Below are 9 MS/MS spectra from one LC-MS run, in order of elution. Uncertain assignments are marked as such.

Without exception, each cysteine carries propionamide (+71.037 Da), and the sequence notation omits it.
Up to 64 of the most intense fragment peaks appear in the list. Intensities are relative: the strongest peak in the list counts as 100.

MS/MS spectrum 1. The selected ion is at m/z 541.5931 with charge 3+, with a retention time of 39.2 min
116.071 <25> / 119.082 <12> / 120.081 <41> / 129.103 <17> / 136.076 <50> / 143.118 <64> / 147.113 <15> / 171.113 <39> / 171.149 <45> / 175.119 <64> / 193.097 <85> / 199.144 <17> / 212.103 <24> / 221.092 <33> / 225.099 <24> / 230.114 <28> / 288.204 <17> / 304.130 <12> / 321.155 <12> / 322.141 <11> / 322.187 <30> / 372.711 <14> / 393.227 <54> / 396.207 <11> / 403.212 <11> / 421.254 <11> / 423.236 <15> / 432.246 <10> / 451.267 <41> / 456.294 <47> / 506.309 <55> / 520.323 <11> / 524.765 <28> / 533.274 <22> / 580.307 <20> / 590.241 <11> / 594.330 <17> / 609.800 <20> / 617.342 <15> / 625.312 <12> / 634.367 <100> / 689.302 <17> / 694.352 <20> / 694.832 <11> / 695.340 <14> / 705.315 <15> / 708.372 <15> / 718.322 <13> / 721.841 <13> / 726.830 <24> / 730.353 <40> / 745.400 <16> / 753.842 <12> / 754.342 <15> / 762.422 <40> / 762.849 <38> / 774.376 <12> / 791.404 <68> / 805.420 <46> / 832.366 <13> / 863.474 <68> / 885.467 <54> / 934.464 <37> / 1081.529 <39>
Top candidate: VAM[+15.9949]SHFE[+14.0157]PNEYIR (good, 90%)
Identified fragments: imm F 120.081, imm Y 136.076, a2 143.118, b2 171.113, y1 175.119, y2 288.204, y6++ 396.207, y3 451.267, y4 580.307, y9++ 609.800, b6-CH4SO 625.312, b6 689.302, y5 694.352, y11-CH4SO++ 694.832, y11-CH4SO++ iso1 695.340, y11-NH3++ 718.322, y11++ 726.830, y12-NH3++ 753.842, y12-NH3++ iso1 754.342, y6-NH3 774.376, y6 791.404, b7 832.366, y7 934.464, y8 1081.529

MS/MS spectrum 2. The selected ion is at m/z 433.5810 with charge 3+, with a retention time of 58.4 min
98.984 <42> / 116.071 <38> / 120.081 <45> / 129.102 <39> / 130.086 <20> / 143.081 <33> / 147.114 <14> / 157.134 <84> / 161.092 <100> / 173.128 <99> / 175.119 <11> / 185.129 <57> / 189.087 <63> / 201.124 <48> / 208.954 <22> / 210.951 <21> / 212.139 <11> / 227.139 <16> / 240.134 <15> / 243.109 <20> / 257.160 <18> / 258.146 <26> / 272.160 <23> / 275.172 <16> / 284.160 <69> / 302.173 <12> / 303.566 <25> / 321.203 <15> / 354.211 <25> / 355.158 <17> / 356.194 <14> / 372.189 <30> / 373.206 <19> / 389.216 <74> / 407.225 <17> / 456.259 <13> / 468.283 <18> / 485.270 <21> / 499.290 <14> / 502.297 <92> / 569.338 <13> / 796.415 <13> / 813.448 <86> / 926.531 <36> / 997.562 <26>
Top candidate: TSIAID[-18.0106]TIINQK (tentative, 45%) or TSIAIDT[-18.0106]IINQK (tentative, 45%)
Identified fragments for the first candidate: y1-H2O 129.102, y1-NH3 130.086, y1 147.114, internal-IA-CO 157.134, a2 161.092, internal-SI-CO 173.128, internal-IA 185.129, b2 189.087, internal-SI 201.124, internal-NQ 243.109, y2-H2O 257.160, y2-NH3 258.146, internal-SIA 272.160, y2 275.172, b3-H2O 284.160, b3 302.173, internal-INQ 356.194, y3-NH3 372.189, b4 373.206, y3 389.216, y7++ 407.225, b5-H2O 468.283, y4-NH3 485.270, y9++ 499.290, y4 502.297, y7-NH3 796.415, y7 813.448, y8 926.531, y9 997.562

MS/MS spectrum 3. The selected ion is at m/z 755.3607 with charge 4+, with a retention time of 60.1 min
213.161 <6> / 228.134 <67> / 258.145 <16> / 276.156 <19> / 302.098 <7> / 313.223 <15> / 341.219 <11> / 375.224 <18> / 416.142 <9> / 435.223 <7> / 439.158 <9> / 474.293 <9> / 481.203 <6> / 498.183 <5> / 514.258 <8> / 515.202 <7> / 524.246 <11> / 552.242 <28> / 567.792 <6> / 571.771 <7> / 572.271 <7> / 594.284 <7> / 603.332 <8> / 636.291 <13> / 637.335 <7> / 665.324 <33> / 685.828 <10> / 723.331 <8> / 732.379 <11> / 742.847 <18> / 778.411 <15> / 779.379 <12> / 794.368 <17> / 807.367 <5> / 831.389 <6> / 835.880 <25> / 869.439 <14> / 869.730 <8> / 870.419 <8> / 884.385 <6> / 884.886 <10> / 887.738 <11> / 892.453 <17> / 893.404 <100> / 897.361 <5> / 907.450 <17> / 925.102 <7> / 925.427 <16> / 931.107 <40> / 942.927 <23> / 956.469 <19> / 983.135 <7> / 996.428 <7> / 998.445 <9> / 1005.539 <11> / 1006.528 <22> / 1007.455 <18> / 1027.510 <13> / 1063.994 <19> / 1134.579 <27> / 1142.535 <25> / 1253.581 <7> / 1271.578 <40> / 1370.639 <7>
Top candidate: AGVLADDHLIEVN[+0.9840]GENVEDASHEEVVEK (firm, 99%)
Identified fragments: internal-VL 213.161, b3 228.134, y2-H2O 258.145, y2 276.156, internal-ADD 302.098, a4 313.223, b4 341.219, y3 375.224, internal-N[+0.9840]GEN 416.142, y7++ 435.223, internal-ADDH 439.158, y4 474.293, internal-DDHL 481.203, y9++ 514.258, b11++ 567.792, y10++ 571.771, y10++ iso1 572.271, y5 603.332, y11++ 636.291, y12++ 685.828, y6 732.379, y13++ 742.847, y14++ 807.367, y22+++ 831.389, y15++ 835.880, y7 869.439, y23+++ 869.730, y16-H2O++ 884.385, y16-NH3++ 884.886, b9 892.453, y25+++ 931.107, y17++ 942.927, y8 956.469, y27+++ 983.135, y18-H2O++ 998.445, b10 1005.539, y18++ 1007.455, y9 1027.510, y19++ 1063.994, b11 1134.579, y10 1142.535, y11 1271.578, y12 1370.639

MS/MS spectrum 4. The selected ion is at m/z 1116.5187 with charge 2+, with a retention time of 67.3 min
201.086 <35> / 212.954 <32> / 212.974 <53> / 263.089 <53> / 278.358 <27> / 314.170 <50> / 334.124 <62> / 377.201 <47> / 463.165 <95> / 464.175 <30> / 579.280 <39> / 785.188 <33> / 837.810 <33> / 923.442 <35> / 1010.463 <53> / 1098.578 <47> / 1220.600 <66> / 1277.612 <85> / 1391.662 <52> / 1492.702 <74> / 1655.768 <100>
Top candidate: MMAEIYTNGPISCGIMATEK picked at isotope +1 (firm, 99%)
Identified fragments: internal-AE 201.086, b2 263.089, internal-AEI 314.170, b3 334.124, y3 377.201, b4 463.165, y5 579.280, y8 923.442, y9 1010.463, y11 1220.600, y12 1277.612, y13 1391.662, y14 1492.702, y15 1655.768

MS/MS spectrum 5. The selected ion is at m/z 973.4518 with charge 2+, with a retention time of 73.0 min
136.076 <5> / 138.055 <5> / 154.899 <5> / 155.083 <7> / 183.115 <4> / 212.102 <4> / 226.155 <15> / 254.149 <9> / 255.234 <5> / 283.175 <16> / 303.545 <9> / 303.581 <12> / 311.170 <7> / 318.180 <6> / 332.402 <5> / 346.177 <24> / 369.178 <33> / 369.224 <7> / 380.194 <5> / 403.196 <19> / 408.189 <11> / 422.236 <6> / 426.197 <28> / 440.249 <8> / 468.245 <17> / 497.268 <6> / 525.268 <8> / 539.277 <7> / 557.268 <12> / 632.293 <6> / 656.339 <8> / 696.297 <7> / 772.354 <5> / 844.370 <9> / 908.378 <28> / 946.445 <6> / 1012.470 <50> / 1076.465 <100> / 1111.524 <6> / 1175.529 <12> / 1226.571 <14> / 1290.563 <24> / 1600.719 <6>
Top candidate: [+27.9949]-GFIGPGVDVPAPDM[+15.9949]STGER (tentative, 40%) or something unlisted (tentative, 60%)
Identified fragments: internal-GP 155.083, internal-GPG 212.102, internal-PGV 254.149, internal-GPGV 311.170, a3 318.180, b3 346.177, internal-PGVD 369.178, b4 403.196, internal-PGVDV 468.245, b6 557.268, b7 656.339, y6 696.297, y15++ 772.354, y8 908.378, y10-CH4SO 1012.470, y10 1076.465, y11 1175.529, y12 1290.563, y16 1600.719

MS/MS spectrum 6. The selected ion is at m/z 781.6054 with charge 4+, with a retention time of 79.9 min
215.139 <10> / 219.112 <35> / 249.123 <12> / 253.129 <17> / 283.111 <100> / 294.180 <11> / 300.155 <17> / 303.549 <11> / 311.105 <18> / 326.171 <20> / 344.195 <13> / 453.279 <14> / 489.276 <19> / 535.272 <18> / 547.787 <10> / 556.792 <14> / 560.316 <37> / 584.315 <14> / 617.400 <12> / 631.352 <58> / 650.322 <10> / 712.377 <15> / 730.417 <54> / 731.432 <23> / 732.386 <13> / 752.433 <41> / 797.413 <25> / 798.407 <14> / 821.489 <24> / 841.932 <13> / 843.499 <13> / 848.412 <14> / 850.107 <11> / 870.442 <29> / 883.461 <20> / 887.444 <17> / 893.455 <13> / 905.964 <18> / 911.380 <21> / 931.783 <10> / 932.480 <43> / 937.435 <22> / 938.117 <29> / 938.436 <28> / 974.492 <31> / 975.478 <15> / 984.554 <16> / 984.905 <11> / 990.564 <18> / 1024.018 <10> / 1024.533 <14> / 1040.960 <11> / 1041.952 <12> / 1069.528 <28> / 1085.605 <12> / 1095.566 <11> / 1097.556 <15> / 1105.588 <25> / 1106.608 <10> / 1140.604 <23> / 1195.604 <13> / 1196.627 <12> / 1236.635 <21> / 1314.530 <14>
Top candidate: M[+15.9949]YPIDFEKDDDTNFHMDFIVAASNLR picked at isotope +3 (tentative, 55%) or M[+15.9949]YPIDFEKDDDTN[+0.9840]FHMDFIVAASNLR picked at isotope +2 (speculative, 35%)
Identified fragments for the first candidate: a2 283.111, b2 311.105, internal-PID 326.171, y4 489.276, y5 560.316, y6 631.352, y7 730.417, y8 843.499, y24+++ 937.435, y9 990.564, y18++ 1040.960, y10 1105.588, y11 1236.635

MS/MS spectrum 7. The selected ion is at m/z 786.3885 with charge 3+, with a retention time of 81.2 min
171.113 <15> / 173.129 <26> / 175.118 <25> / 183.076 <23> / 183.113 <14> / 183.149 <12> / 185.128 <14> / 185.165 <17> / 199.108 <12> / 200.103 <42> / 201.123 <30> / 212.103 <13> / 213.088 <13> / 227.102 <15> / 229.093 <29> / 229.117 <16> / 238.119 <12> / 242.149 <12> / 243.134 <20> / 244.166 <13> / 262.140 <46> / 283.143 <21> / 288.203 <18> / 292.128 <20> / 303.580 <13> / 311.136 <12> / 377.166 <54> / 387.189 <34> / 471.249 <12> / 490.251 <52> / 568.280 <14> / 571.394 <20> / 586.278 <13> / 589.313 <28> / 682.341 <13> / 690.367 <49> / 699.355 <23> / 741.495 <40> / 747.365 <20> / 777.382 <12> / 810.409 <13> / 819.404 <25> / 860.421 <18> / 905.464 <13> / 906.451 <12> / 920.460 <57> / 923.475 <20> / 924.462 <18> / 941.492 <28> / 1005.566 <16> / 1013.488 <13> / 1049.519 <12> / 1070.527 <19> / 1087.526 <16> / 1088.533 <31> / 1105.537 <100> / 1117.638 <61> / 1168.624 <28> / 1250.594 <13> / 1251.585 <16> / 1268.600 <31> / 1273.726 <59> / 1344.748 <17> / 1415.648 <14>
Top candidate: AQTGLDILEFYGQTETVIDDK picked at isotope +1 (firm, 99%)
Identified fragments: internal-GL 171.113, internal-TV-CO 173.129, b2-NH3 183.076, internal-TV-H2O 183.113, b2 200.103, internal-TV 201.123, internal-LD 229.117, internal-LE 243.134, y2 262.140, b3-H2O 283.143, internal-FY 311.136, y3 377.166, internal-TGLD 387.189, b5 471.249, y4 490.251, b6-H2O 568.280, b6 586.278, y5 589.313, b7-NH3 682.341, y6 690.367, b7 699.355, y7 819.404, y8 920.460, b9-H2O 923.475, b9-NH3 924.462, b9 941.492, y19-NH3++ 1070.527, y10-H2O 1087.526, y10-H2O iso1 1088.533, y10 1105.537, y11-H2O 1250.594, y11-NH3 1251.585, y11 1268.600, y12 1415.648

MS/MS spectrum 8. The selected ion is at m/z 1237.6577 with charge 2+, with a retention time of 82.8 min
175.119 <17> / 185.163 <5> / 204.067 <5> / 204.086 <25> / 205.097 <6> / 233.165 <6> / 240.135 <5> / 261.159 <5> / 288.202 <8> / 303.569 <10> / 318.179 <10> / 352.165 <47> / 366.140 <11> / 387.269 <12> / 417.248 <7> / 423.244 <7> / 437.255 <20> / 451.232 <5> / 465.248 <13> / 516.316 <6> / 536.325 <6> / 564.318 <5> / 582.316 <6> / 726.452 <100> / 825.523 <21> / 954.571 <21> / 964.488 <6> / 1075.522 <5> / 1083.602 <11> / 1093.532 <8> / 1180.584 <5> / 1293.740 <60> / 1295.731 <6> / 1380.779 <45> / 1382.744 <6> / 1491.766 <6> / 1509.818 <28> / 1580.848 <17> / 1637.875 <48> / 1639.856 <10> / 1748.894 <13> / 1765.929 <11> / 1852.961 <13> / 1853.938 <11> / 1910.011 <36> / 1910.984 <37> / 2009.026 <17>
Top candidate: FGFIVGSQGAESPLEEVPLEVLR picked at isotope +1 (firm, 99%)
Identified fragments: y1 175.119, b2 205.097, internal-FI-CO 233.165, internal-FI 261.159, y2 288.202, internal-GFI 318.179, b3 352.165, y3 387.269, internal-GFIV 417.248, a4 437.255, b4 465.248, y4 516.316, a5 536.325, b5 564.318, y6 726.452, y7 825.523, y8 954.571, b10 964.488, b11-H2O 1075.522, y9 1083.602, b11 1093.532, y11 1293.740, y12 1380.779, y13 1509.818, y14 1580.848, y15 1637.875, y16-NH3 1748.894, y16 1765.929, y17 1852.961, y18 1910.011

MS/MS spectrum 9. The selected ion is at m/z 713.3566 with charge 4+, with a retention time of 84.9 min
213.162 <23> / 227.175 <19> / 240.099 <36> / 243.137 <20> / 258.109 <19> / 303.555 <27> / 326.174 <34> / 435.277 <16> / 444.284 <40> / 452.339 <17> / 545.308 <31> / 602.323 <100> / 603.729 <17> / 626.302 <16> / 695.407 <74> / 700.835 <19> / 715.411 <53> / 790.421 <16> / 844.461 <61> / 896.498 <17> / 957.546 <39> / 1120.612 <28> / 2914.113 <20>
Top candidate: EIPLDKEMQDAFQNAYLELGGLGE[+14.0157]R (speculative, 35%) or something unlisted (fair, 65%)
Identified fragments: b2 243.137, internal-PLD 326.174, y5 545.308, b12-NH3++ 700.835, y7 715.411, y8 844.461, y9 957.546, y10 1120.612

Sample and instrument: Sample source (organism): Bos taurus. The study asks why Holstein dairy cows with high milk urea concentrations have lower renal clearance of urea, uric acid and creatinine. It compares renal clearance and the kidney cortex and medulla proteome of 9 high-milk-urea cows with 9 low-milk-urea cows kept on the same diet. Experimental condition: strain: German Holstein; material: kidney cortex and medulla; medium: total mixed ration, 15% crude protein. Proteins were subjected to digestion with trypsin. The measurements were made on Q Exactive HF.